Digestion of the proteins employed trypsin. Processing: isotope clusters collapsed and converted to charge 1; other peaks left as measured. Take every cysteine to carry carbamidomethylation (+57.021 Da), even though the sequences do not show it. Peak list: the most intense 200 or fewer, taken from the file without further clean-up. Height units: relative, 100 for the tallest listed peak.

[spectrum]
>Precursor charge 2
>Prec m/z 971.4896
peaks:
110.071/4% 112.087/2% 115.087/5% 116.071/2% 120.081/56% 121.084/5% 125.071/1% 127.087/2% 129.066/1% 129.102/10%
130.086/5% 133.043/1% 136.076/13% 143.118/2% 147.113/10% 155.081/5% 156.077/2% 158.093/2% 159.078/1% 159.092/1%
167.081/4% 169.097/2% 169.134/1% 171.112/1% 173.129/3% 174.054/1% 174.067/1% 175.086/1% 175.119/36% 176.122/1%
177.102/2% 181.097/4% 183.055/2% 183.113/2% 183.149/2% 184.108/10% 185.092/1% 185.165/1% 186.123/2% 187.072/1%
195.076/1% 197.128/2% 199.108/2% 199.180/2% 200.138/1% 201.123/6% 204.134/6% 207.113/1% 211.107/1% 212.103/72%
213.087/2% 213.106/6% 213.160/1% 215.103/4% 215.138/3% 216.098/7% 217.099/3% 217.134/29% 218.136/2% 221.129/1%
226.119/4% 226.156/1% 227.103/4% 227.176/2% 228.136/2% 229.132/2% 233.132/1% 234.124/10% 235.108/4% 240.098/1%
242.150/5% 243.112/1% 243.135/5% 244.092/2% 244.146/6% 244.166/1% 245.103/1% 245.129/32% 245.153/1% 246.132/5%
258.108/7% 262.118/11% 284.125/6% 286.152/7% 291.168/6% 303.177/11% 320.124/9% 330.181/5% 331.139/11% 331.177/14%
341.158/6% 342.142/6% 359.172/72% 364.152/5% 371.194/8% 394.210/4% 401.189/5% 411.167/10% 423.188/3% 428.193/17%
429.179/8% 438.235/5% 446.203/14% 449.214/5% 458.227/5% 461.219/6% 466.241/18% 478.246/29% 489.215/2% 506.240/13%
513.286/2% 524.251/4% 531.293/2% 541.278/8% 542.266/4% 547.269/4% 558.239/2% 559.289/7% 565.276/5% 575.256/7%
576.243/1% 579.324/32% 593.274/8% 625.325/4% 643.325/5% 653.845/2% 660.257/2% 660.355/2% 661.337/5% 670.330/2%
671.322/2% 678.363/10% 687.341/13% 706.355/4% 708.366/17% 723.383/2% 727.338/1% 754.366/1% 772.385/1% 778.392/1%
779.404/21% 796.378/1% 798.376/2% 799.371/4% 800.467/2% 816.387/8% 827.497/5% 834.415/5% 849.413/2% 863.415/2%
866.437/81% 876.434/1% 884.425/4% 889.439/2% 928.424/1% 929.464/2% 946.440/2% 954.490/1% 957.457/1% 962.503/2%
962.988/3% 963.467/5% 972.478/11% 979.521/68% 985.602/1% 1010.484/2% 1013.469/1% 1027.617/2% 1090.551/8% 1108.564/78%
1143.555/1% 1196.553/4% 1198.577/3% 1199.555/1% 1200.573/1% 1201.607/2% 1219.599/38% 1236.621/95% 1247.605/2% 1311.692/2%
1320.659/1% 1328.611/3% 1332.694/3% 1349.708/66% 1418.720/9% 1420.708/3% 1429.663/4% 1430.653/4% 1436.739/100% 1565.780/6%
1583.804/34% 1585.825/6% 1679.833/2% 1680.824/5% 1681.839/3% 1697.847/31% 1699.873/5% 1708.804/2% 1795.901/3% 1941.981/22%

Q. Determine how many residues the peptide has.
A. Residue count: 16.

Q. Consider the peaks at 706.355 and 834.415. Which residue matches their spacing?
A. The gap is 128.060, which matches glutamine (Q), residue mass 128.059.

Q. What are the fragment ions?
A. 175.119 y1 +R, 303.177 y2 +Q, 466.241 y3 +Y, 579.324 y4 +L, 708.366 y5 +E, 779.404 y6 +A, 866.437 y7 +S, 979.521 y8 +I, 1108.564 y9 +E, 1236.621 y10 +Q, 1349.708 y11 +L, 1436.739 y12 +S, 1583.804 y13 +F, 1697.847 y14 +N, 245.129 b2 +FP, 359.172 b3 +N, 506.240 b4 +F, 593.274 b5 +S, 706.355 b6 +L, 834.415 b7 +Q, 158.093 y1-NH3, 286.152 y2-NH3, 449.214 y3-NH3, 962.503 y8-NH3, 1090.551 y9-H2O, 1219.599 y10-NH3, 1418.720 y12-H2O, 1679.833 y14-H2O, 1680.824 y14-NH3, 889.439 y15-NH3^2, 341.158 b3-H2O, 342.142 b3-NH3, 489.215 b4-NH3, 575.256 b5-H2O, 576.243 b5-NH3, 217.134 a2, 331.177 a3, 478.246 a4, 565.276 a5, 678.363 a6, 1941.981 parent, 159.078 int. SA, 173.129 int. SL-CO, 183.113 int. SL-H2O, 184.108 int. PN-CO, 201.123 int. SL, 207.113 int. FS-CO, 212.103 int. PN, 215.138 int. EI-CO, 217.099 int. FS-H2O, 234.124 int. NF-CO, 235.108 int. FS, 240.098 int. QE-H2O, 242.150 int. LQ, 243.135 int. EI, 258.108 int. QE, 262.118 int. NF, 371.194 int. LQE, 446.203 int. PNFS, 458.227 int. SLQE, 559.289 int. PNFSL, 687.341 int. PNFSLQ, 112.087 imm R-NH3, 120.081 imm F, 136.076 imm Y, 121.084 imm F 13C, 176.122 y1 13C, 213.106 int. PN 13C, 218.136 a2 13C, 246.132 b2 13C, 1681.839 y14-NH3 13C

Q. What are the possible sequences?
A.
* FPNFSLQEISAELYQR (confidence 0.99)

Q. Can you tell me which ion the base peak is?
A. The peak at m/z 1436.739 is assigned to y12, which represents the last 12 residues (SLQEISAELYQR), charge 1+.

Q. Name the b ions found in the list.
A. b2, b3, b4, b5, b6 and b7.